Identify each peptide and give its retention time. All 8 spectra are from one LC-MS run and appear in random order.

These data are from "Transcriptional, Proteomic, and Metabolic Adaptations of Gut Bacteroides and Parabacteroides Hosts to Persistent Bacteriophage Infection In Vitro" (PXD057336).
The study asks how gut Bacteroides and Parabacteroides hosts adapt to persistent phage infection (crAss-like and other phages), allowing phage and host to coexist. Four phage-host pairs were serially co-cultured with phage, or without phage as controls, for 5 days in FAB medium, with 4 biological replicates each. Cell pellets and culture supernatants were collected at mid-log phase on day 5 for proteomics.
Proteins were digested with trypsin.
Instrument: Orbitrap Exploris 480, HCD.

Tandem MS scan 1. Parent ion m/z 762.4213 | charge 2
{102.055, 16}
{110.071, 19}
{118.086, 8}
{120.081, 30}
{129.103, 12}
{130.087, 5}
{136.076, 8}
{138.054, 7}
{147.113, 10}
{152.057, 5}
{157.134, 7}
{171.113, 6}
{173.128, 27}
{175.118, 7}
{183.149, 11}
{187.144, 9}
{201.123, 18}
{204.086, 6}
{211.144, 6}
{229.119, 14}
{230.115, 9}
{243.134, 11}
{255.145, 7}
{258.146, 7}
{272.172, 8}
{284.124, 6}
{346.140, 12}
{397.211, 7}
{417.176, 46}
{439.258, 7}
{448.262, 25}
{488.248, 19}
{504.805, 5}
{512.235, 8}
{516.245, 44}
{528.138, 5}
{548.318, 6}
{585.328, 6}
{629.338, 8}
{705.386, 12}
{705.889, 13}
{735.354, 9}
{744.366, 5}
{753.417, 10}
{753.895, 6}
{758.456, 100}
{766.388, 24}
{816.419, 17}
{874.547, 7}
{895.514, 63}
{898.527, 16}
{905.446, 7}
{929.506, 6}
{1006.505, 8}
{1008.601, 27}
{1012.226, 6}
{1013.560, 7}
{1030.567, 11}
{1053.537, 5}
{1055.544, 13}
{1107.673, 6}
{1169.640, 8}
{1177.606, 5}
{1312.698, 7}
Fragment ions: Imm-H at 110.07; Imm-F at 120.08; Imm-Y at 136.08; int(AV) at 171.11; y1 at 175.12; int(PL-CO) at 183.15; int(PL) at 211.14; y2-NH3 at 255.15; y2 at 272.17; b3 at 346.14; b4 at 417.18; y7++ at 448.26; a5 at 488.25; y8++ at 504.81; b5 at 516.25; y4 at 548.32; precursor-H2O++ at 753.42; y6 at 758.46; b7 at 766.39; y7 at 895.51; y8 at 1008.60; y9 at 1107.67
Best match: (-17.03)-QSFAVIHPLYLPR
Assignment confidence: very high, 99%
RT (min): 99.4

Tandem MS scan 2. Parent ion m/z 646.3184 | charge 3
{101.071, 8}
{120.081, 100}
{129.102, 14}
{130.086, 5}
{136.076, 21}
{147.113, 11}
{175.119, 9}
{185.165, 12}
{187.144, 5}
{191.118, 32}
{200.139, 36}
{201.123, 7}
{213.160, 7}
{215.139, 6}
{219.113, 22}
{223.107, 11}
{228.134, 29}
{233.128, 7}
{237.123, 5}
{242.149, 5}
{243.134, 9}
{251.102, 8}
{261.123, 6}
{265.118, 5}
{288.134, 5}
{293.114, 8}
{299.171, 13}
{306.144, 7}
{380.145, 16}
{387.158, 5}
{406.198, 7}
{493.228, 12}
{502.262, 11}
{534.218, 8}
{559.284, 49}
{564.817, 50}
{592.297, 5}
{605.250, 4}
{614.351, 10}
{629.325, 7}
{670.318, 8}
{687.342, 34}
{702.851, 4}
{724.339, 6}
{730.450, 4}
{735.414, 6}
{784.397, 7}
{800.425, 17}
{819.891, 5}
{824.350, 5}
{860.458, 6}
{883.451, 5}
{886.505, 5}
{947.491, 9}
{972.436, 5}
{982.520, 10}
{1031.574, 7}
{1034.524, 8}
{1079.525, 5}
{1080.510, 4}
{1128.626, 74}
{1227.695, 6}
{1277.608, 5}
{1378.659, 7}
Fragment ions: Imm-Q at 101.07; Imm-F at 120.08; Imm-Y at 136.08; y1 at 175.12; a2 at 200.14; b2 at 228.13; int(PY-CO) at 233.13; int(YT-CO) at 237.12; int(LQ) at 242.15; int(PY) at 261.12; int(YT) at 265.12; b3 at 299.17; y4 at 502.26; int(PYTGD) at 534.22; b5 at 559.28; y6-NH3 at 670.32; y6 at 687.34; y7 at 800.43; y15++ at 819.89; y8 at 947.49; b10-H2O at 972.44; y9 at 1034.52; y12 at 1277.61; b13 at 1378.66
Best match: NIAPYTGDASFLQGPTER
Assignment confidence: very high, 99%
Likely interfering peptide: FASYELVPSDVQDKLVK/3 at m/z 646.68, with y1 at 147.11; b2 at 219.11; b3 at 306.14; y6 at 730.45; y9 at 1031.57; y10 at 1128.63; y11 at 1227.70
RT (min): 79.7

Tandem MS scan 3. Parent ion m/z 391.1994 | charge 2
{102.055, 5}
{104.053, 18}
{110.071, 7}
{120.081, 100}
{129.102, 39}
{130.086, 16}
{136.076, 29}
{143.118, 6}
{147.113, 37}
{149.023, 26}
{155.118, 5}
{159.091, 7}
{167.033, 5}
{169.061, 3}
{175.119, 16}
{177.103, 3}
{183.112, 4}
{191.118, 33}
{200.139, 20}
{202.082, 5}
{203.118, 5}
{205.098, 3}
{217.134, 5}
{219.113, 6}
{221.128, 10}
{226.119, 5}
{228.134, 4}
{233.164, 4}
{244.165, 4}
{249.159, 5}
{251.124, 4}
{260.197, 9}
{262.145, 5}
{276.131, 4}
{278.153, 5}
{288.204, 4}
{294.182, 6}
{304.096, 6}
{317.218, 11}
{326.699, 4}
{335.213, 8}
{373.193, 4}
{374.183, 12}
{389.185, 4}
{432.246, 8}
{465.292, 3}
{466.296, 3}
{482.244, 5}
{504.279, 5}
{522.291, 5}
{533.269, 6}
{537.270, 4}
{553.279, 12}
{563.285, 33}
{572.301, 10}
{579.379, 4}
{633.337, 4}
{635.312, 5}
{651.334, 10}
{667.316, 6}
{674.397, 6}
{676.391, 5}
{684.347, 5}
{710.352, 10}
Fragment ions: Imm-M at 104.05; Imm-F at 120.08; y1-H2O at 129.10; y1-NH3 at 130.09; y1 at 147.11; a2 at 191.12; b2 at 219.11; y2 at 260.20; int(MDG) at 304.10; y3 at 317.22; y4 at 432.25; y5 at 563.29; y6 at 710.35
Best match: AFMDGLK
Assignment confidence: very high, 99%
RT (min): 56.4

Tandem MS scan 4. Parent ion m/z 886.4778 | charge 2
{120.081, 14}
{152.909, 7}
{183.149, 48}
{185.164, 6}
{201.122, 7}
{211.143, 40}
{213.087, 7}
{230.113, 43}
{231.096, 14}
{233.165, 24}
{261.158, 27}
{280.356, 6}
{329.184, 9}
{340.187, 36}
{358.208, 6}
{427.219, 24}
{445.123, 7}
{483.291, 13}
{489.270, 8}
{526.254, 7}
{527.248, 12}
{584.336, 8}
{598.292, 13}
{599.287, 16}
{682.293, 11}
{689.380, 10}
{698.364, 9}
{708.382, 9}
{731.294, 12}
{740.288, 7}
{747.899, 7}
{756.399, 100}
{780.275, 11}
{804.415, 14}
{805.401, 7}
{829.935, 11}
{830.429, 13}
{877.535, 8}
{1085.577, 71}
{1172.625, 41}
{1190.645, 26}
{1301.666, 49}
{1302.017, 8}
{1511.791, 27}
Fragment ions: Imm-F at 120.08; int(PI-CO) at 183.15; int(SI) at 201.12; int(PI) at 211.14; a2 at 233.17; b2 at 261.16; int(PIE) at 340.19; b3 at 358.21; int(PIES) at 427.22; y4 at 489.27; y5-H2O at 584.34; y6 at 689.38; y14-NH3++ at 747.90; y14++ at 756.40; y7 at 804.42; y15++ at 829.94; y10 at 1085.58; y11 at 1172.63; y12 at 1301.67; b14 at 1511.79
Best match: IFPIESPAIDSIEVNK
Assignment confidence: very high, 99%
RT (min): 122.0

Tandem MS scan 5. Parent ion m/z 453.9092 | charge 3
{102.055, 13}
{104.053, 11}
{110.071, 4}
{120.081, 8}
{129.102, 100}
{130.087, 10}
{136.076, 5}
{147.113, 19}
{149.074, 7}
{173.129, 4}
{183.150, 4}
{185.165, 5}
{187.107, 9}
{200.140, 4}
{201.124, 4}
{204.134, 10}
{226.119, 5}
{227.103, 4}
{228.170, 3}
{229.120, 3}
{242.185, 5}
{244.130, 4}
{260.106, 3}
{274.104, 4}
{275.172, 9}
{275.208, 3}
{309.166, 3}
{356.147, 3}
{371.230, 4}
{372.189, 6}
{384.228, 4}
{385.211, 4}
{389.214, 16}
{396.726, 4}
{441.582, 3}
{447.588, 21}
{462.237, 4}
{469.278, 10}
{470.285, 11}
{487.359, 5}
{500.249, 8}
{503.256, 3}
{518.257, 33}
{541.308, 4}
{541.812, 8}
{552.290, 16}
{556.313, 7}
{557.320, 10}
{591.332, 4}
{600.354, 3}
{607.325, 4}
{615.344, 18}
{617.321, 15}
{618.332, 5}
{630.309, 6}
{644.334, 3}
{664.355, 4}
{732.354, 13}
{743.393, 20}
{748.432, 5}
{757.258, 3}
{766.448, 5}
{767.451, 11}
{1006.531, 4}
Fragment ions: Imm-E at 102.06; y1-H2O at 129.10; y1-NH3 at 130.09; y1 at 147.11; y2-NH3 at 187.11; y2 at 204.13; b2 at 242.19; int(SAD) at 274.10; y3 at 275.17; y6++ at 309.17; b3 at 371.23; y4-NH3 at 372.19; y4 at 389.21; y5-H2O at 500.25; y5 at 518.26; y6 at 617.32; y7 at 732.35; b7 at 743.39
Best match: LKEVSADVENAGK
Assignment confidence: very high, 99%
RT (min): 38.8

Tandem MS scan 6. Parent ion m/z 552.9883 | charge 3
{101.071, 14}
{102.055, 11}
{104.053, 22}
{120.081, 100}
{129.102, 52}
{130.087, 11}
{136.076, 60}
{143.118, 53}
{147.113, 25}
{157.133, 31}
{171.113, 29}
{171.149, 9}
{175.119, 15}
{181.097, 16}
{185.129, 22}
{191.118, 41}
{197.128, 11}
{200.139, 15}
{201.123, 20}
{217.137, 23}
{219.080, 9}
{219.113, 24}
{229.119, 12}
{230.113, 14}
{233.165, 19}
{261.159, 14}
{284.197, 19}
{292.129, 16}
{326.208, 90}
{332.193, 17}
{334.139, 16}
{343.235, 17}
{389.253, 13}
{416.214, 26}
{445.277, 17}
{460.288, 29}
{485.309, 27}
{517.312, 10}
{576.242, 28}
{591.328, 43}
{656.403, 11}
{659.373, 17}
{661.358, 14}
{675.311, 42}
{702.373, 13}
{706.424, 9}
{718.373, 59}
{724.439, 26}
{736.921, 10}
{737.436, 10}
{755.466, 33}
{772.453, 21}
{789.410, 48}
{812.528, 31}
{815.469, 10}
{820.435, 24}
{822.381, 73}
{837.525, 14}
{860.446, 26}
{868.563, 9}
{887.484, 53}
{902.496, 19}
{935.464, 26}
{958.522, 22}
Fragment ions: Imm-Q at 101.07; Imm-E at 102.06; y1-H2O at 129.10; y1-NH3 at 130.09; y1 at 147.11; a2 at 157.13; b2 at 185.13; int(VLA) at 284.20; y3 at 332.19; int(TLK) at 343.24; y4 at 445.28; b6 at 656.40; y6 at 661.36; y7 at 718.37; y14++ at 736.92; b7 at 755.47; y8 at 789.41; y9 at 902.50
Best match: LATLKEVLAGSEIGQK
Assignment confidence: very high, 99%
Likely interfering peptide: GLAKPIGSITQMATIR/3 at m/z 552.99, with b2 at 171.11; y1 at 175.12; y3 at 389.25; y4 at 460.29; y5 at 591.33; b8 at 724.44; y7 at 820.44; b9 at 837.53
RT (min): 70.1

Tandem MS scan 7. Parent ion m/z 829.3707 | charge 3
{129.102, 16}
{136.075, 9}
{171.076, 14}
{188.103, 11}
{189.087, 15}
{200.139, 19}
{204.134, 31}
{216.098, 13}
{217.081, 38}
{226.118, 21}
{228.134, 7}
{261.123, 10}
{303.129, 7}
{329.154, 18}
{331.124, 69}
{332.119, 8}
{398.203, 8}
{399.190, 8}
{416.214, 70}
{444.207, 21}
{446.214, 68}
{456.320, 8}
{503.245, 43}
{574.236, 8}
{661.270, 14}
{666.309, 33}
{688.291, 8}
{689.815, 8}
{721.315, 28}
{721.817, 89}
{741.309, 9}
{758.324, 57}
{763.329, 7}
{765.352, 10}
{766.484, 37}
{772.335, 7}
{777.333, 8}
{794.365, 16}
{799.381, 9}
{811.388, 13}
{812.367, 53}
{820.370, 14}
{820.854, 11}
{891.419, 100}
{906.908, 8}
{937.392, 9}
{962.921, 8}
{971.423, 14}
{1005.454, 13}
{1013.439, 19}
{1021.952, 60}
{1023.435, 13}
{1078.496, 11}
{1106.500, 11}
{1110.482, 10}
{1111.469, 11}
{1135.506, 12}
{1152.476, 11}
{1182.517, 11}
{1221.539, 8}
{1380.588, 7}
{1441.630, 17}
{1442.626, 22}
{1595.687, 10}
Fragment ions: y1-H2O at 129.10; Imm-Y at 136.08; int(TN-CO) at 188.10; a2 at 189.09; int(NI-CO) at 200.14; y2 at 204.13; int(TN) at 216.10; b2 at 217.08; int(PQ) at 226.12; int(NI) at 228.13; a3 at 303.13; b3 at 331.12; y4-H2O at 398.20; y4-NH3 at 399.19; y4 at 416.21; b4 at 444.21; y8++ at 446.21; y5 at 503.25; y6 at 666.31; int(PQYSPD) at 688.29; y13++ at 721.32; y7-NH3 at 777.33; y7 at 794.37; y8 at 891.42; y16++ at 906.91; y17-NH3++ at 962.92; y17++ at 971.42; y9 at 1005.45; y18-NH3++ at 1013.44; y18++ at 1021.95; y19++ at 1078.50; y10 at 1106.50; y20++ at 1135.51; y11 at 1221.54; b12 at 1380.59; y13 at 1441.63; y13 M+1 at 1442.63; b14 at 1595.69
Best match: TDNITEENKGYDTNPQYSPDGK
Assignment confidence: very high, 99%
RT (min): 46.6

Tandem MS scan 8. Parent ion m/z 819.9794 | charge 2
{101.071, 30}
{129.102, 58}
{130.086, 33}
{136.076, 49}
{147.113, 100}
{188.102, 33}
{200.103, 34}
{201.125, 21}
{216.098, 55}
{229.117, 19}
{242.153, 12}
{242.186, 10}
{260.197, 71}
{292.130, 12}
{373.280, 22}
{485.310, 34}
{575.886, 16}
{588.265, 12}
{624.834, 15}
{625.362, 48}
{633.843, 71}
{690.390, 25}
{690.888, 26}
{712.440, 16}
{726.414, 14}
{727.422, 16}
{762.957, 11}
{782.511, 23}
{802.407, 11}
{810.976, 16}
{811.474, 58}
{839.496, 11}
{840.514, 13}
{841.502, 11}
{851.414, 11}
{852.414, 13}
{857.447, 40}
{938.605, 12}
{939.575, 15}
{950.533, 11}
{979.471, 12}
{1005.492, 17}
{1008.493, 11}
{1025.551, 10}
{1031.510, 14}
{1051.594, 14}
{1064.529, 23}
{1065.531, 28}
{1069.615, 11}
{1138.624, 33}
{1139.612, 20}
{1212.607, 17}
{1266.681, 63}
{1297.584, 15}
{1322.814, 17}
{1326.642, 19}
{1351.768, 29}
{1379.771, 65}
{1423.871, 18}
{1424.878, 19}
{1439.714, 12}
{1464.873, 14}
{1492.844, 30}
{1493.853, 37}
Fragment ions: Imm-Q at 101.07; y1-H2O at 129.10; y1-NH3 at 130.09; y1 at 147.11; a2 at 188.10; b2 at 216.10; y2-H2O at 242.19; y2 at 260.20; y3 at 373.28; y10++ at 575.89; b6 at 588.27; b12-H2O++ at 624.83; b12++ at 633.84; b13++ at 690.39; b13++ M+1 at 690.89; y13++ at 712.44; y14++ at 762.96; y7 at 782.51; precursor-H2O++ at 810.98; precursor-NH3++ at 811.47; b8 at 857.45; y8 at 938.61; b10 at 1025.55; b11 at 1138.62; b12 at 1266.68; y12 at 1322.81; a13 at 1351.77; b13 at 1379.77; y13 at 1423.87; y13 M+1 at 1424.88; b14 at 1492.84; b14 M+1 at 1493.85
Best match: NTTGDVLRPALQIIK
Assignment confidence: very high, 99%
RT (min): 76.1